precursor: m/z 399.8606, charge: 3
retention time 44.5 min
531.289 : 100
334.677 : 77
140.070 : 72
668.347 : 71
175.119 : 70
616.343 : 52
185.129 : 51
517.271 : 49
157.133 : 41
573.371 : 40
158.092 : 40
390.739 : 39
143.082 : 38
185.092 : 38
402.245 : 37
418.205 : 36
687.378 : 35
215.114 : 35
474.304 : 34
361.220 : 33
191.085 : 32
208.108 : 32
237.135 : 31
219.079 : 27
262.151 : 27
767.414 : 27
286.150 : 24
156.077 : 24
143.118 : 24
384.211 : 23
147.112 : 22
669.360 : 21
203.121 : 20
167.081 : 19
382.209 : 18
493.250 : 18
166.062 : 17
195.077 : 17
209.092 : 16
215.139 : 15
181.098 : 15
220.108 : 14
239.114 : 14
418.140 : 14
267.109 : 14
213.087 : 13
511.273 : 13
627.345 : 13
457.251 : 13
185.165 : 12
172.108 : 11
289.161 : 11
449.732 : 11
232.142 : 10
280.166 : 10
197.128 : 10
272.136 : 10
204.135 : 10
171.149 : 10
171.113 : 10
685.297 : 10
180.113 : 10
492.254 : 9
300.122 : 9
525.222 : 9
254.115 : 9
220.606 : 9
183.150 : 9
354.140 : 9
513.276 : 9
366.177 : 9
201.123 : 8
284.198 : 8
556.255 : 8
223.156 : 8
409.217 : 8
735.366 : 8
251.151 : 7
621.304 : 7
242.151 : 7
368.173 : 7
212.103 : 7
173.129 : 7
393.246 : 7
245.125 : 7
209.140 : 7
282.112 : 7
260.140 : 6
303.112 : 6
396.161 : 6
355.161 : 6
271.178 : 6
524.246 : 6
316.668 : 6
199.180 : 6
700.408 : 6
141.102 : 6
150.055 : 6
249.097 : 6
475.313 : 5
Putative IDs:
#1 [Glu->pyro-Glu]-ETSMVHELNR: leaning, 65%
What each peak is:
- 158.09: y1-NH3
- 175.12: y1
- 185.09: a2
- 195.08: b2-H2O
- 213.09: b2
- 272.14: y2-NH3
- 282.11: b3-H2O
- 289.16: y2
- 300.12: b3
- 334.68: y5++
- 366.18: int VHE
- 368.17: int MVH
- 384.21: y6++
- 402.25: y3
- 449.73: y7++
- 493.25: y8++
- 513.28: y4-H2O
- 531.29: y4
- 668.35: y5
- 767.41: y6

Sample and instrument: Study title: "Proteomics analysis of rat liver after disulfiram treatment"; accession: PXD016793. organism=Rattus norvegicus. Recorded for this sample: strain: Sprague-Dawley; material: liver; treatment: none (standard diet alone); dose: 0 mg/kg body weight; medium: standard diet; time: 12 weeks. Cleaved with trypsin. Spectra from Q Exactive, fragmentation method HCD.